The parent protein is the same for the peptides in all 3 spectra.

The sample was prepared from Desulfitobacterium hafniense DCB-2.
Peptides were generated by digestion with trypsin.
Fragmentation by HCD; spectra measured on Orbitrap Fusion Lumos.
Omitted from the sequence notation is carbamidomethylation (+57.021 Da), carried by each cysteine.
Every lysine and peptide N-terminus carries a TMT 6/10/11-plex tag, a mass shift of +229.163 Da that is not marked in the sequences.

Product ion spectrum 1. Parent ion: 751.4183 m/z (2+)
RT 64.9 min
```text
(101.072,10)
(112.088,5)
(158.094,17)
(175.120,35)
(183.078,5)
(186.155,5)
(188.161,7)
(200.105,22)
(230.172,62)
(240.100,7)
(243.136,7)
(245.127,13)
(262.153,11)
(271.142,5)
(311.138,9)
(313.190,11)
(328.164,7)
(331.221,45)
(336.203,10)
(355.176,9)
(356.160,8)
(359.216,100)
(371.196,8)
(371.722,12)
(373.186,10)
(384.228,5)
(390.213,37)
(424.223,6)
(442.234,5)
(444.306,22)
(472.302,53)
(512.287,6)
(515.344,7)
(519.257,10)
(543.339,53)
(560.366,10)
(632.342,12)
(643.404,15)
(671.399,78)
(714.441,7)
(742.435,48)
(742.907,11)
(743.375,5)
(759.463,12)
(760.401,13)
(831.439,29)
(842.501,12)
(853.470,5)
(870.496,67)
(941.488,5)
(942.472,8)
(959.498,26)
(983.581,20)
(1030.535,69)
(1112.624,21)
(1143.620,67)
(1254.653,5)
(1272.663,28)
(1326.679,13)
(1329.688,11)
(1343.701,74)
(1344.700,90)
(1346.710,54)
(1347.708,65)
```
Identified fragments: {"101.072": "immonium Q", "112.088": "immonium R-NH3", "158.094": "y1-NH3", "175.120": "y1", "200.105": "internal-AQ", "230.172": "tag ion", "243.136": "internal-LE", "245.127": "y2-NH3", "262.153": "y2", "271.142": "internal-AQA", "313.190": "internal-IAQ", "328.164": "internal-QAQ", "331.221": "a1", "359.216": "b1", "371.196": "internal-QLE", "373.186": "y3-NH3", "384.228": "internal-IAQA", "390.213": "y3", "442.234": "internal-AQLE", "444.306": "a2", "472.302": "b2", "515.344": "a3", "519.257": "y4", "543.339": "b3", "632.342": "y5", "643.404": "a4", "671.399": "b4", "714.441": "a5", "742.435": "b5", "742.907": "p-NH3++", "743.375": "y6-NH3", "760.401": "y6", "831.439": "y7", "842.501": "a6", "853.470": "b6-NH3", "870.496": "b6", "941.488": "y8-H2O", "942.472": "y8-NH3", "959.498": "y8", "983.581": "b7", "1030.535": "y9", "1112.624": "b8", "1143.620": "y10"}
Interpretation: EIAQAQLEQSR 99%

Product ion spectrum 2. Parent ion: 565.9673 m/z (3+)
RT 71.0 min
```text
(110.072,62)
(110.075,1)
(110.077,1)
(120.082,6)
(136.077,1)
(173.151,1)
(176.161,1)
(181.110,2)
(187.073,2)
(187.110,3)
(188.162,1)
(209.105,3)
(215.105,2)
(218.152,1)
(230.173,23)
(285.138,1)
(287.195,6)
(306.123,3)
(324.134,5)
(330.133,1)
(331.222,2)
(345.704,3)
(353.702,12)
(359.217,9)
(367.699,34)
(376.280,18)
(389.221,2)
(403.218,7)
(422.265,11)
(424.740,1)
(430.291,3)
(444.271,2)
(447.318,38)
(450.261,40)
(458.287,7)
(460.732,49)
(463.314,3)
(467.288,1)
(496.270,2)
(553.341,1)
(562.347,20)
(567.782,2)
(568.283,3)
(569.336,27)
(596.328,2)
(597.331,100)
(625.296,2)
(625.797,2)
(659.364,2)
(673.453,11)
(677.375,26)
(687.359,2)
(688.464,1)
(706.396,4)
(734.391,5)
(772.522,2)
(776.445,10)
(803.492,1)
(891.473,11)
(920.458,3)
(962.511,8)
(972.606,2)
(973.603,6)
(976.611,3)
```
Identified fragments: {"110.072": "immonium H", "120.082": "immonium F", "136.077": "immonium Y", "181.110": "internal-HA-CO", "187.073": "internal-AD", "187.110": "internal-DV-CO", "209.105": "internal-HA", "215.105": "internal-DV", "230.173": "tag ion", "285.138": "internal-FH", "287.195": "b1", "324.134": "internal-HAD", "330.133": "internal-DVD", "367.699": "b4++", "376.280": "y1", "403.218": "b5++", "422.265": "a2", "430.291": "y2-NH3", "447.318": "y2", "450.261": "b2", "460.732": "b6++", "562.347": "y3", "567.782": "b8++", "568.283": "b8++ isotope", "569.336": "a3", "597.331": "b3", "625.296": "b9++", "625.797": "b9++ isotope", "659.364": "y4-H2O", "677.375": "y4", "706.396": "a4", "734.391": "b4", "776.445": "y5", "891.473": "y6", "920.458": "b6", "962.511": "y7"}
Interpretation: GYFHADVDDAK 99%

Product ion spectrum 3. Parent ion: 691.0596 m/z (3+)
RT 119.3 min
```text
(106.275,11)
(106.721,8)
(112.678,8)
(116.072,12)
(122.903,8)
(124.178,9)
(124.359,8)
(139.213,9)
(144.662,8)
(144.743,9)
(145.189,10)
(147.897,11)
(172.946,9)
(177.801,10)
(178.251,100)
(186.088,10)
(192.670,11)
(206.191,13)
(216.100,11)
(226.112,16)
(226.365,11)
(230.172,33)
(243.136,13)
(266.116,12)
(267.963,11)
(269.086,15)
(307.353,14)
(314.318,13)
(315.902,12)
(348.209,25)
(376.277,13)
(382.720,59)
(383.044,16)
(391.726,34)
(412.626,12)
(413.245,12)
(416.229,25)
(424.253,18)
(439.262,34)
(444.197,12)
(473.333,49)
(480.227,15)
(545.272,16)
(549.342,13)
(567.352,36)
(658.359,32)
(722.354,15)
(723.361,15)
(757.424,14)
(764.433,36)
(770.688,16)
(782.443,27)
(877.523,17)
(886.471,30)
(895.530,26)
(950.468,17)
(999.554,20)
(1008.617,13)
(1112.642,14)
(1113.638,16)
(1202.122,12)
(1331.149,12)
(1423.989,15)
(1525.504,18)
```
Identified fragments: {"230.172": "tag ion", "348.209": "b4++", "382.720": "b5-H2O++", "391.726": "b5++", "416.229": "y4-CH4SO", "439.262": "b6-H2O++", "480.227": "y4", "545.272": "y5-CH4SO", "549.342": "b3-H2O", "567.352": "b3", "658.359": "y6-CH4SO", "722.354": "y6", "757.424": "y7-CH4SO", "764.433": "b5-H2O", "782.443": "b5", "877.523": "b6-H2O", "886.471": "y8-CH4SO", "895.530": "b6", "950.468": "y8", "999.554": "y9-CH4SO", "1008.617": "b7", "1112.642": "y10-CH4SO", "1113.638": "y10-CH4SO isotope"}
Interpretation: HTVQSILLEVLEGTM(+15.99)R 99%

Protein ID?
Valine--tRNA ligase (valS, B8FVG4).

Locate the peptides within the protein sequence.
GYFHADVDDAK (28-38), HTVQSILLEVLEGTMR (667-682), EIAQAQLEQSR (825-835).

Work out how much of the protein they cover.
Out of 881 residues, 38; that is 4%.